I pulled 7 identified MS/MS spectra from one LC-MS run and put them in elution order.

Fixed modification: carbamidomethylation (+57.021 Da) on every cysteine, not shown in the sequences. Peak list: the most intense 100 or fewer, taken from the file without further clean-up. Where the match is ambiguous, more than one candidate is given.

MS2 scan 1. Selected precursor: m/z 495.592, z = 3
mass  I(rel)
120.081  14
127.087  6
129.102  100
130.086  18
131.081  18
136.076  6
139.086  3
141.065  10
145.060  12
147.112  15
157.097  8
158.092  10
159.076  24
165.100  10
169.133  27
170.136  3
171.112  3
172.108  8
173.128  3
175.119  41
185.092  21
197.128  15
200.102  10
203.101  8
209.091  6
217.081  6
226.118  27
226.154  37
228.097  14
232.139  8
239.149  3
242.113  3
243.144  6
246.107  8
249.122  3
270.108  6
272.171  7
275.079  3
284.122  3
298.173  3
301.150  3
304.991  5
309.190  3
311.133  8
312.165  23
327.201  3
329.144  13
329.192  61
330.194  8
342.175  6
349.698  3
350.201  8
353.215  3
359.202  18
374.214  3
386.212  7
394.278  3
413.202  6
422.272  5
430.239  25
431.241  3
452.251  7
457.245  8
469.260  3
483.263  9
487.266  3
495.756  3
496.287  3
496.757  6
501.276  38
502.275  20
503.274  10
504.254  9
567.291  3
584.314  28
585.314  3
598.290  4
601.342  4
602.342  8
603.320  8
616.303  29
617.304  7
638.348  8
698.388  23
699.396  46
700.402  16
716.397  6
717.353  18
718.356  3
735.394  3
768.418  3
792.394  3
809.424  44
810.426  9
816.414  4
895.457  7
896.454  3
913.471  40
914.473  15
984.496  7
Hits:
* SGTTPKPVTN[+0.9840]ATPGR (secure, 99%)
Peaks accounted for: b2 (145.060), y1-NH3 (158.092), y3^2 (165.100), y1 (175.119), b3-H2O (228.097), y2 (232.139), b3 (246.107), PVT internal (298.173), TPK-H2O internal (309.190), y3-NH3 (312.165), TPK internal (327.201), b4-H2O (329.144), y3 (329.192), y3 iso1 (330.194), PVTN[+0.9840] internal (413.202), PKPV internal (422.272), y4 (430.239), y4 iso1 (431.241), y5-H2O (483.263), y5 (501.276), y5 iso1 (502.275), y5 iso2 (503.274), y6-H2O (598.290), y6 (616.303), y6 iso1 (617.304), PKPVTN[+0.9840] internal (638.348), y7 (717.353), y7 iso1 (718.356), b8 (768.418), y8 (816.414), y9-H2O (895.457), y9-H2O iso1 (896.454), y9 (913.471), y9 iso1 (914.473), b10 (984.496)

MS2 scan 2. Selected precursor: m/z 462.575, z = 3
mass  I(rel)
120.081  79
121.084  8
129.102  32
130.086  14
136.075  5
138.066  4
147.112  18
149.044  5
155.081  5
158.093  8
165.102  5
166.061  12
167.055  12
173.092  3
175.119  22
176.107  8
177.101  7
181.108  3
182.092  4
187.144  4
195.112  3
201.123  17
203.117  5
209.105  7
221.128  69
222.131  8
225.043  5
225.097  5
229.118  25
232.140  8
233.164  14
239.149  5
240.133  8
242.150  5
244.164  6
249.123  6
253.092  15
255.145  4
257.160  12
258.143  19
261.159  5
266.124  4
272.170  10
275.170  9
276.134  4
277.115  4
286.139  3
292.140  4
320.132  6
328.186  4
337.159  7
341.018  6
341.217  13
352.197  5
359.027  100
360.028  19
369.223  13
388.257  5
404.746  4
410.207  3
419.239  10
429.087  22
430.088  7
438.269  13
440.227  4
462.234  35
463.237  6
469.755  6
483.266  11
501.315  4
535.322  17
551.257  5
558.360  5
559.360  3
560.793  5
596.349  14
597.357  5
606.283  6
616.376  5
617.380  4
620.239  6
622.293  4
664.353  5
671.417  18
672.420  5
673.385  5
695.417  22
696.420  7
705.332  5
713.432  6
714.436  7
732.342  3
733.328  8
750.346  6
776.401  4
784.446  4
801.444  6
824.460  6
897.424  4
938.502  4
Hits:
* TFQAHQN[+0.9840]GLLQK (secure, 98%)
Peaks accounted for: imm F (120.081), imm F iso1 (121.084), y1-H2O (129.102), y1-NH3 (130.086), y1 (147.112), a2 (221.128), a2 iso1 (222.131), b2 (249.123), y2-H2O (257.160), y2-NH3 (258.143), y2 (275.170), N[+0.9840]GL internal (286.139), QAH internal (337.159), y3 (388.257), y8^2 (469.755), y5 (558.360), y5 iso1 (559.360), y10-NH3^2 (560.793), y6 (673.385), y7 (801.444), y8 (938.502)

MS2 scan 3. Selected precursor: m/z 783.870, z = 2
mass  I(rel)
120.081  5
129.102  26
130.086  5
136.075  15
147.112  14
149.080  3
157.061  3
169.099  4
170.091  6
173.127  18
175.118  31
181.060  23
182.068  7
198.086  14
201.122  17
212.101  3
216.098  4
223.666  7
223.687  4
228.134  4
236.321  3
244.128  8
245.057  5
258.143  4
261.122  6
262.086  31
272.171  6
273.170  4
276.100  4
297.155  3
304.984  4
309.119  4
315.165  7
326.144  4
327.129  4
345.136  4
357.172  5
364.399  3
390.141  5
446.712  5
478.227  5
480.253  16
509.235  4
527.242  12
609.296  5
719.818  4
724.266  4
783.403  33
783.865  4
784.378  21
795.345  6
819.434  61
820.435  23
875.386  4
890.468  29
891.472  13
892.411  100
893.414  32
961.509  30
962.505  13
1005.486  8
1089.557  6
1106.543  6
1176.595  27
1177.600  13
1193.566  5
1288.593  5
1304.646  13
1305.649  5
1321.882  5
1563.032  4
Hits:
* NM[+15.9949]QSQAAPLEGTFR isolated at M+1 (secure, 99%)
Peaks accounted for: imm F (120.081), y1 (175.118), b2-CH4SO (198.086), b2-NH3 (245.057), b2 (262.086), b3-CH4SO (326.144), b3 (390.141), y4 (480.253), y5 (609.296), y7 (819.434), y7 iso1 (820.435), y8 (890.468), y8 iso1 (891.472), y9 (961.509), y9 iso1 (962.505), y10 (1089.557), y11 (1176.595), y11 iso1 (1177.600), y12 (1304.646), y12 iso1 (1305.649)

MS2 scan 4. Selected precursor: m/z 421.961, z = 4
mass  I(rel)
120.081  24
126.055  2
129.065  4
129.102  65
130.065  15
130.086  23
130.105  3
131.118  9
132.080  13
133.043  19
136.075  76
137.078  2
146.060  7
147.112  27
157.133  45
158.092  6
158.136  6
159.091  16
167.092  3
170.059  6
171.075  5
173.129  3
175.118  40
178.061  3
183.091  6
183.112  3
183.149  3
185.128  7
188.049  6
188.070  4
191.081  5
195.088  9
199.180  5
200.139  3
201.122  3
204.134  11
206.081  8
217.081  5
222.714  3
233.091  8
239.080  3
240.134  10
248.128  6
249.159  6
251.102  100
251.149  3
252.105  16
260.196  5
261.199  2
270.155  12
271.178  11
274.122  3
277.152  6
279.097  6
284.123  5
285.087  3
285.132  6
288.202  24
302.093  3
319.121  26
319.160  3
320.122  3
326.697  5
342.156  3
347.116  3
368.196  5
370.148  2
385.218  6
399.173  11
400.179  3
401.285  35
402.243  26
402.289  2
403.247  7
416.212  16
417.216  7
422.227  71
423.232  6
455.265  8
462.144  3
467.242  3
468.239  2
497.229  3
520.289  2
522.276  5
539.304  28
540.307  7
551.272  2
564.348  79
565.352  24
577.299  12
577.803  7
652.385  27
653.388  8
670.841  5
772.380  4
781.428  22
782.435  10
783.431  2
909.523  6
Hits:
* ALCWDEKELHNLR isolated at M+1 (secure, 99%)
Peaks accounted for: imm C(cam) (133.043), a2 (157.133), y1-NH3 (158.092), a2 iso1 (158.136), imm W (159.091), y1 (175.118), b2 (185.128), y4^2 (270.155), y2-NH3 (271.178), y2 (288.202), y5^2 (326.697), y3-NH3 (385.218), y3 (402.243), y3 iso1 (403.247), y7^2 (455.265), CWD internal (462.144), y4-NH3 (522.276), y4 (539.304), y4 iso1 (540.307), y9^2 (577.299), y9^2 iso1 (577.803), y5 (652.385), y5 iso1 (653.388), y6 (781.428), y6 iso1 (782.435), y6 iso2 (783.431), y7 (909.523)

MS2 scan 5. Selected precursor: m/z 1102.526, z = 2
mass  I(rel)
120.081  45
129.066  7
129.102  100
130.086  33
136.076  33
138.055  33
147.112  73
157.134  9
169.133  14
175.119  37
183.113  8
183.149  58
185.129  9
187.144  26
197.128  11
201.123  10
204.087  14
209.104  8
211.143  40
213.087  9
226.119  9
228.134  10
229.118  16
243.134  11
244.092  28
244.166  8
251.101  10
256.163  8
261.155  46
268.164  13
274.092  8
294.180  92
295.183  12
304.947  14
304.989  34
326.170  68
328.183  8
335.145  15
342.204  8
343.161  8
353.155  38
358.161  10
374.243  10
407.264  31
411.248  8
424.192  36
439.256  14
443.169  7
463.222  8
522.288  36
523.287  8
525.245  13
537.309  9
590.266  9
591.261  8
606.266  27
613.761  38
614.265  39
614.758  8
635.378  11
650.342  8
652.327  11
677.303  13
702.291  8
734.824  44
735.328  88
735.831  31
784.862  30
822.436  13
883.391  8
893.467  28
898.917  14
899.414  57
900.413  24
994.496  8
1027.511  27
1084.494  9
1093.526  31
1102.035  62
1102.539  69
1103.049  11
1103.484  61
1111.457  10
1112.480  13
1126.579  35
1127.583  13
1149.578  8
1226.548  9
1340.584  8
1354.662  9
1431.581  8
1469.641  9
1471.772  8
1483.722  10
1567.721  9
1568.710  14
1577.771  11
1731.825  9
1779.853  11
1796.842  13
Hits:
* ENVETFEEVVKPMMEHVR isolated at M+1 (secure, 98%)
Peaks accounted for: imm F (120.081), y1 (175.119), b2 (244.092), b3 (343.161), y3 (411.248), y4-H2O (522.288), y4-H2O iso1 (523.287), b6-H2O (702.291), y7 (899.414), y7 iso1 (900.413), y8 (1027.511), p-NH3^2 (1093.526), y9 (1126.579), y9 iso1 (1127.583), y11 (1354.662), y12 (1483.722), y14 (1731.825)

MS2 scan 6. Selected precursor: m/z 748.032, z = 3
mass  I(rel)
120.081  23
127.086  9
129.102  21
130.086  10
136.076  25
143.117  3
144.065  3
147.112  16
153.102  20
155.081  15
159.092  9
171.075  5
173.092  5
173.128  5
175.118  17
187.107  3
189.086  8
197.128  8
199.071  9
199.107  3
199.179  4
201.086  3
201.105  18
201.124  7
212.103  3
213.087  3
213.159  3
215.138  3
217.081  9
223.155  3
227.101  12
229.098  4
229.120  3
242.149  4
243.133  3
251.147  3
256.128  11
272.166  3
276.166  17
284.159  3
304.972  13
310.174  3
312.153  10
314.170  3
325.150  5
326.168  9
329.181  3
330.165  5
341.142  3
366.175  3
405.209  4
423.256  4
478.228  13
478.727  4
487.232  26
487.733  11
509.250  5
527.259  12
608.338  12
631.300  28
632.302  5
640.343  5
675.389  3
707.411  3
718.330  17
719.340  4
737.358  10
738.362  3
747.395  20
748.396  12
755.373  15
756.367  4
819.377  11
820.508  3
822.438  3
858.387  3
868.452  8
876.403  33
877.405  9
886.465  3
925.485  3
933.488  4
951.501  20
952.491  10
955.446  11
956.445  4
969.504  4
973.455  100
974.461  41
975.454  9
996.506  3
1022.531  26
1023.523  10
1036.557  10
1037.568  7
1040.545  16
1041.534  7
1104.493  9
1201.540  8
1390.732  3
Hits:
* EFLHLDLTAPMPGTSPEETR isolated at M+1 (secure, 99%)
Peaks accounted for: imm F (120.081), PG-CO internal (127.086), PG internal (155.081), TS-H2O internal (171.075), TA internal (173.092), y1 (175.118), TS internal (189.086), LT-H2O internal (197.128), PE-CO internal (199.107), PM-CO internal (201.105), LT internal (215.138), LH-CO internal (223.155), PE internal (227.101), PM internal (229.098), LH internal (251.147), PGT internal (256.128), y2 (276.166), DLT-H2O internal (312.153), DLT internal (330.165), HLD internal (366.175), y3 (405.209), y9-H2O^2 (478.228), y9-H2O^2 iso1 (478.727), y9^2 (487.232), y9^2 iso1 (487.733), b4-H2O (509.250), b4 (527.259), y5 (631.300), y5 iso1 (632.302), b5 (640.343), y6 (718.330), y6 iso1 (719.340), b6-H2O (737.358), b6-H2O iso1 (738.362), b6 (755.373), y7 (819.377), y8-H2O (858.387), b7 (868.452), y8 (876.403), y8 iso1 (877.405), b8-H2O (951.501), y9-H2O (955.446), y9-H2O iso1 (956.445), b8 (969.504), y9 (973.455), y9 iso1 (974.461), b9-H2O (1022.531), b9 (1040.545), y10 (1104.493), y11 (1201.540)

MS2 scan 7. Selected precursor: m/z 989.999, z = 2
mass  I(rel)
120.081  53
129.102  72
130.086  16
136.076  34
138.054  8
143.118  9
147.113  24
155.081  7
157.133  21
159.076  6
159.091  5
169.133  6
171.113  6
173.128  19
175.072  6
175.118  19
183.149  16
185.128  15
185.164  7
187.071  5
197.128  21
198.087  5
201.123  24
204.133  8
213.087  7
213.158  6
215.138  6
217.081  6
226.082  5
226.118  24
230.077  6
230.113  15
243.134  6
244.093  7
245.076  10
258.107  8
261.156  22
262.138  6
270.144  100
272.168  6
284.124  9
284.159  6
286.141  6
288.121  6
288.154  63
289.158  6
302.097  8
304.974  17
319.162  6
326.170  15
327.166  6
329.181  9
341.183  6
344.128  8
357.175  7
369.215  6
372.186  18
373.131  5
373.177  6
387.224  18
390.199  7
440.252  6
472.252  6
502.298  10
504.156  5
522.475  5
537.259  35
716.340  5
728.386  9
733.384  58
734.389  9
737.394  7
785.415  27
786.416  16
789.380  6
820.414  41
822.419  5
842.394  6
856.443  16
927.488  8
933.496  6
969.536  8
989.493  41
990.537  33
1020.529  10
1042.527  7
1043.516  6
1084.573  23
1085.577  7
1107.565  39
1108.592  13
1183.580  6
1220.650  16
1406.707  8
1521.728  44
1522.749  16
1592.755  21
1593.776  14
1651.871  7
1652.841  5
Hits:
* SSLVAN[+0.9840]GELSSLSPVFQDK (probable, 90%)
Peaks accounted for: imm F (120.081), y1-H2O (129.102), y1-NH3 (130.086), VA-CO internal (143.118), y1 (147.113), AN[+0.9840]-CO internal (159.076), PV-CO internal (169.133), VA internal (171.113), SL-CO internal (173.128), b2 (175.072), LV-CO internal (185.164), AN[+0.9840] internal (187.071), PV internal (197.128), SL internal (201.123), LV internal (213.158), EL-CO internal (215.138), EL internal (243.134), QD internal (244.093), y2 (262.138), b3-H2O (270.144), SPV internal (284.159), b3 (288.154), b3 iso1 (289.158), N[+0.9840]GE internal (302.097), b4-H2O (369.215), y3-H2O (372.186), AN[+0.9840]GE internal (373.131), y3-NH3 (373.177), b4 (387.224), y3 (390.199), b5-H2O (440.252), PVFQ internal (472.252), y4 (537.259), y6 (733.384), y6 iso1 (734.389), y7 (820.414), y8 (933.496), y9 (1020.529), y10 (1107.565), y11 (1220.650), y13 (1406.707), y14 (1521.728), y15 (1592.755)

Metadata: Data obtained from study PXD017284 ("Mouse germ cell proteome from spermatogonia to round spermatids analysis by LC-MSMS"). The analysed material came from Mus musculus. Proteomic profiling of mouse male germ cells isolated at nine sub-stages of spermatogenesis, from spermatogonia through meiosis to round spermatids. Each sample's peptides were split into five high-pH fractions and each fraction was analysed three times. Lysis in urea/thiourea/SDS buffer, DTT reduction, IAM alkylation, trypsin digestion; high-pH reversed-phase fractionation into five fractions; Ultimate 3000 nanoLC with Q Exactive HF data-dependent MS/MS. Digestion of the proteins employed trypsin. Instrument and fragmentation method: Q Exactive HF, HCD.